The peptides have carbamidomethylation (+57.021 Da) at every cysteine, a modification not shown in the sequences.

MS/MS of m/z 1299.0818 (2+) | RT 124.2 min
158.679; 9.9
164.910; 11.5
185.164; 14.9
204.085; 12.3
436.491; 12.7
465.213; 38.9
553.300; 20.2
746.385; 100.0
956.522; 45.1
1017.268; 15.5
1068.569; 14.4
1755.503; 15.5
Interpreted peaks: {"185.164": "a2", "465.213": "y4", "746.385": "y7", "956.522": "y9"}
Call: VLATDFDDEFDDEEPLPAIGTCK
Assignment confidence: 0.60
Other candidates: none of these (0.40)
Precursor neutral mass: 2596.149 Da

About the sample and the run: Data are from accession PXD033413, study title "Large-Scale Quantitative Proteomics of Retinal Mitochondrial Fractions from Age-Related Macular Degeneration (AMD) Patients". The sample was obtained from Homo sapiens. The sample: material: retinal pigment epithelium, organelle-enriched fraction; clinical group: early AMD (Minnesota Grading System stage 2). Enzymatic digestion was performed using trypsin. Acquisition instrument: Orbitrap Fusion Lumos.